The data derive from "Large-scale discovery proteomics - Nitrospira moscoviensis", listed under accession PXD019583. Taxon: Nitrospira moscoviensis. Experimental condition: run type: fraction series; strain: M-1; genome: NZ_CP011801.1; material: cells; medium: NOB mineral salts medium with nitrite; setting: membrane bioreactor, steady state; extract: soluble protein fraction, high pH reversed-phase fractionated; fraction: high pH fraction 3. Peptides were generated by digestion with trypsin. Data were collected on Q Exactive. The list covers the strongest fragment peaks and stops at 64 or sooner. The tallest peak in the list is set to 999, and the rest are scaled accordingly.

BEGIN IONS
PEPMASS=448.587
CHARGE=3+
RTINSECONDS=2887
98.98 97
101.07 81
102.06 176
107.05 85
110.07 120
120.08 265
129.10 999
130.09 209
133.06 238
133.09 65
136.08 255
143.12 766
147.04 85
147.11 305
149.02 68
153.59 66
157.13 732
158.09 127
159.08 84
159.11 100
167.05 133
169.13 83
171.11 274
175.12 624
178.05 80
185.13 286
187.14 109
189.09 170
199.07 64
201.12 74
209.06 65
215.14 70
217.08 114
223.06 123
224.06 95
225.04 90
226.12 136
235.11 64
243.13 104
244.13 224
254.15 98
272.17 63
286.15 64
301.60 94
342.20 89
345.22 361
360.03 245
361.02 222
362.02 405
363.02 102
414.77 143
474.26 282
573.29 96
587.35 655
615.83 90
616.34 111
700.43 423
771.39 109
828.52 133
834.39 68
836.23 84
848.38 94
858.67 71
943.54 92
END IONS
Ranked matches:
  LASEDKILEAVR | almost certain, 99%
Molecular formula: C58H102N16O20; Calculated mass: 1342.7456 Da; Intensity explained: 35%; Bond coverage: 9 of 11; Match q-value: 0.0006
Peak assignments: y1 +R 175.12, y3 +AV 345.22, y4 +E 474.26, y5 +L 587.35, y6 +I 700.43, y7 +K 828.52, y7^2+ 414.77, y8 +D 943.54, y11^2+ +ASE 615.83, b2 +LA 185.13, y1-NH3 158.09, b3-H2O 254.15, a2 157.13, imm E 102.06